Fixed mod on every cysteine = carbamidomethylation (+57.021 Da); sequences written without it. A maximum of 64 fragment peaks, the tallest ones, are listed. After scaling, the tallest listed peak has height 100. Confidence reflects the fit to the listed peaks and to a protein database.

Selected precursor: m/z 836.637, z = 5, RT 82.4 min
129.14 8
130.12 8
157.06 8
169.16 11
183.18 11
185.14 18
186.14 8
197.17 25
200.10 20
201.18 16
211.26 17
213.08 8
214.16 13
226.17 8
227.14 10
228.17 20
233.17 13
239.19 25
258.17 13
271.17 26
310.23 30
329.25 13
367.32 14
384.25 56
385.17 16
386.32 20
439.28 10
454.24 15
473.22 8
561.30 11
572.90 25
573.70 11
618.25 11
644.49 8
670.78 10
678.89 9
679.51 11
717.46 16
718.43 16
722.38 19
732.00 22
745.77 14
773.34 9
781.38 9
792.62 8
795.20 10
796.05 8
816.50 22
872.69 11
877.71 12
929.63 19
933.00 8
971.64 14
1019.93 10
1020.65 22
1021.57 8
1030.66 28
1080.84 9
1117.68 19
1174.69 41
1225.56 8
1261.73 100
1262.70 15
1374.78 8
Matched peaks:
384.25,y3-H2O
572.90,y10(2+)
717.46,y6
385.17,y3-H2O 13C
745.77,b14(2+)
971.64,y18(2+)
877.71,y16(2+)
872.69,b17(2+)
561.30,a5
678.89,y12(2+)
792.62,y14(2+)
1225.56,b11
157.06,y1-H2O
ID: FRGEVEPVDPVAGHVPGAVNLPSTGLLNPDGTLRDEAQVR
Conf.: high
Alternatives: none in contention
Formula: C182H292N54O59; Calculated mass: 4178.1509 Da; Intensity explained: 20%; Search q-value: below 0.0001; Residues the ladder does not order: F1-V11, A12-H14, V15-G17, A18-P22, S23-T24, G25-L26, L27-N28, P29-D30, G31-R34, D35-R40

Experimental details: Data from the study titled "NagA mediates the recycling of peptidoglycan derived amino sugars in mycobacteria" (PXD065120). Organism of origin: Mycolicibacterium smegmatis. The sample: material: whole cells; medium: Middlebrook 7H9; time: mid-exponential phase (OD600 0.8); genotype: wild type. Proteolysis: trypsin. These spectra were measured on Orbitrap Fusion. MS2 resolution: low (0.5 m/z tolerance).